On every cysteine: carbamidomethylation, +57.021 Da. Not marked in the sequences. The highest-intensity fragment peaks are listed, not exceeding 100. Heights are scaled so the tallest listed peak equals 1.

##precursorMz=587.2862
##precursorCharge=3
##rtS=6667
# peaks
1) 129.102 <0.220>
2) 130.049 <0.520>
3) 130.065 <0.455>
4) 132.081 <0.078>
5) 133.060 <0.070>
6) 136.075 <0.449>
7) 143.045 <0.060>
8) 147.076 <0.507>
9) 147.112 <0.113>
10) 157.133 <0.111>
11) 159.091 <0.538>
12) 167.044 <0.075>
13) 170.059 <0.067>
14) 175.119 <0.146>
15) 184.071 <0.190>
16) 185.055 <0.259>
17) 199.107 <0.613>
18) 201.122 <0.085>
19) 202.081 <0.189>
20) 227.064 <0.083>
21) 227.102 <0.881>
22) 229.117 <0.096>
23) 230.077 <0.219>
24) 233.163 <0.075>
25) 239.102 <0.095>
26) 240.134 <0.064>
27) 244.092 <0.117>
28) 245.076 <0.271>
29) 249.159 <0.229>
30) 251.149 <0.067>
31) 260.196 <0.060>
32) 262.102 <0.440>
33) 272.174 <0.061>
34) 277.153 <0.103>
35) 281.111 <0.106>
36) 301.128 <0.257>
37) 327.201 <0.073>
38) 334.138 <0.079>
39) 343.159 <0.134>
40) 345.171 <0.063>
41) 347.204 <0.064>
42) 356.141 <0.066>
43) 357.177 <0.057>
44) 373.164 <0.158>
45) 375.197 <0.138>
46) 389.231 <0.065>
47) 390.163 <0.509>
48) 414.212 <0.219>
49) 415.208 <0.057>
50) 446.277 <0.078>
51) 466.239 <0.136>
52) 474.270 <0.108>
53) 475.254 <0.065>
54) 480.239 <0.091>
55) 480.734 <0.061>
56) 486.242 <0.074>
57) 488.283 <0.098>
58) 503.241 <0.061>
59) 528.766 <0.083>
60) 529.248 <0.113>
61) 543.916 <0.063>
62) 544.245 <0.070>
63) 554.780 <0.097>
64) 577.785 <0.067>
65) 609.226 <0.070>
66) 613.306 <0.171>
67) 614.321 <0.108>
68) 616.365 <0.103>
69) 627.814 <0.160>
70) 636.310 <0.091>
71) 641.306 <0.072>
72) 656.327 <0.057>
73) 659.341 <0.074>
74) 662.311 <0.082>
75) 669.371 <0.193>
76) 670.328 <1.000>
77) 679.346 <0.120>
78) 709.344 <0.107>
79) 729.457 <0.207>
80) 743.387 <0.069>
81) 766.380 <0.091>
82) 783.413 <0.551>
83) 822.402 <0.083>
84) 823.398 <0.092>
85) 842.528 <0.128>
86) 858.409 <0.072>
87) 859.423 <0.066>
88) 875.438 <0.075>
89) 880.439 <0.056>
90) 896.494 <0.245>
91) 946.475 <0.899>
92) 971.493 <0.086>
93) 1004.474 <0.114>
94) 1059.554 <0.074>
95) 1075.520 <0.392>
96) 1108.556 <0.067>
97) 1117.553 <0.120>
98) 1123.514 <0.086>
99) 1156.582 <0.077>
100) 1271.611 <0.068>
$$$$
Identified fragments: 147.08 (y1 +Q); 262.10 (y2 +D); 875.44 (y6); 1004.47 (y7 +E); 1117.55 (y8 +I); 627.81 (y9^2 +H); 709.34 (y10^2 +Y); 823.40 (y12^2 +DL); 230.08 (b2 +ND); 343.16 (b3 +L); 130.05 (y1-17); 244.09 (y2-18); 245.08 (y2-17); 357.18 (y3-18); 544.25 (y4-17); 858.41 (y6-17); 202.08 (a2); 414.21 (internal LYH); 136.08 (imm(Y)); 159.09 (imm(W))
Suggested sequence: NDLYHIEKWWLDQ
Est. probability: 0.99
Modified residues: none | Monoisotopic mass: 1758.8366 Da | Error: +0.1 ppm | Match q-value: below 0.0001 | Protein match: AppA (BATR1942_03325, A0ABM5LVI0) | Location: 529-541 | Observed mass: 1758.837 Da | Order not fixed by the main ion series: K8-L11

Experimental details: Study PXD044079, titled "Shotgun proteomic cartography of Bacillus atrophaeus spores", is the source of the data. The sample under study is from Bacillus atrophaeus ATCC 9372. Recorded for this sample: strain: ATCC 9372; material: spores; extract: SDS-PAGE single band, trypsin digest. The digestion used trypsin. The experiment used Q Exactive HF as its mass spectrometer.